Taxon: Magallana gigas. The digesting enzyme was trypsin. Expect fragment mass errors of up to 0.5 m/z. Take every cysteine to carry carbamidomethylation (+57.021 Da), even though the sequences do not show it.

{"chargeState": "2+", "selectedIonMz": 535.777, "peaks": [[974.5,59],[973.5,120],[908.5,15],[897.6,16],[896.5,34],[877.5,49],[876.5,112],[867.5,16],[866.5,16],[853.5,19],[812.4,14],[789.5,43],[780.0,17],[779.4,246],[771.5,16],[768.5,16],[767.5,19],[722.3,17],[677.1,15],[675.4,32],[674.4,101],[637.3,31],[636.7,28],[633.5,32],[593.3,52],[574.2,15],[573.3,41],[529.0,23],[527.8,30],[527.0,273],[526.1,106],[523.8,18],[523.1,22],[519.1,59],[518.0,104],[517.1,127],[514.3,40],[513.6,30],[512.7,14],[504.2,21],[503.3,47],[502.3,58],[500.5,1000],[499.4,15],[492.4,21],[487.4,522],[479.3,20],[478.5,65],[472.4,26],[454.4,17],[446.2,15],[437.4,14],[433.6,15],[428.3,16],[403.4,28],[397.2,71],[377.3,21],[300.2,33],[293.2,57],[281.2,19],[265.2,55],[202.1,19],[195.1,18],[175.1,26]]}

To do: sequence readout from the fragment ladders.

The precursor ion (m/z 535.777, charge 2+) has a neutral mass of 1069.539 Da.

The y series goes from the C-terminus, and its starting value is water plus a proton (19.018):
y1 175.1: +156.1 = R
y3 403.4: +228.3 = possibly D + L/I, or E + V, or M + P, or N + N (order not shown)
y4 502.3: +98.9 = V
y5 573.3: +71.0 = A
y6 674.4: +101.1 = T
y7 789.5: +115.1 = D
y8 876.5: +87.0 = S
y9 973.5: +97.0 = P
Beyond the last y ion, up to the whole peptide (MH+): 97.0 = P

b ions: N-terminus first, starting mass one proton (1.007):
b(n) 397.2: +396.2 = a stretch that the mass alone does not identify
b(n) 767.5: +370.3 = a stretch that the mass alone does not identify
b(n) 896.5: +129.0 = E
Going from the last b ion to the whole peptide (MH+ minus water): 156.0 = R

b 767.5 plus y 403.4 differs from the neutral mass plus two protons by 99.3 = V

The peptide matched here is PPSDTAVVER; its mass is calculated as 1069.540 Da.

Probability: 99%
Interpreted peaks:
175.1: y1
265.2: b3-NH3
397.2: b4
403.4: y3
487.4: y9^2
502.3: y4
527.0: prec-H2O^2
573.3: y5
574.2: y5 iso1
674.4: y6
675.4: y6 iso1
767.5: b8
789.5: y7
876.5: y8
877.5: y8 iso1
896.5: b9
897.6: b9 iso1
973.5: y9
974.5: y9 iso1